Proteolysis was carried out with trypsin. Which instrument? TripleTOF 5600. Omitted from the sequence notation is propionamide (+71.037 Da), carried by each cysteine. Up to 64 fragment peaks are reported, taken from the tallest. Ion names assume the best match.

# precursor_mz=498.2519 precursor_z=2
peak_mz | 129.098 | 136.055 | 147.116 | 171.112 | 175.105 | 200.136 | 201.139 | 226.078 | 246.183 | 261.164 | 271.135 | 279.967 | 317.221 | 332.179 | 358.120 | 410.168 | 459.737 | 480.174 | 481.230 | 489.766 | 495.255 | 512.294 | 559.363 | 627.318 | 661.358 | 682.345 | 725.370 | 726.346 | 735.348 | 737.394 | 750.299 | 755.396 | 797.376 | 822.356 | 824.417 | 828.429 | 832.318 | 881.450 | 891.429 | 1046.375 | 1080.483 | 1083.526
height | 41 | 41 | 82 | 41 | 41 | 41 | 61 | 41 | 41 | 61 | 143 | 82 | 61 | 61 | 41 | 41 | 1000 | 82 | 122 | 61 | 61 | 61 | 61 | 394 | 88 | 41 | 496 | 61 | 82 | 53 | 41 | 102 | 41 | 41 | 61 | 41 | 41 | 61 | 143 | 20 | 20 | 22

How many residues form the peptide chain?
A total of 9 residues.

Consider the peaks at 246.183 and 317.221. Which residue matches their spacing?
With a residue mass of 71.037, alanine (A) matches the gap of 71.038.

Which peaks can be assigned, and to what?
ion	m/z
y1 +K	147.116
y2 +V	246.183
y3 +A	317.221
y6 +NM[Oxidation]F	725.370
y8 +GV	881.450
b3 +NGV	271.135

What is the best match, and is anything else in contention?
NGVNM[Oxidation]FAVK (prob. 0.90)

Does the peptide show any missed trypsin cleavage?
There are none.

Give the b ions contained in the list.
b3.

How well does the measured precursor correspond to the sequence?
Calculated m/z 498.2526 implies an error of -1.4 ppm.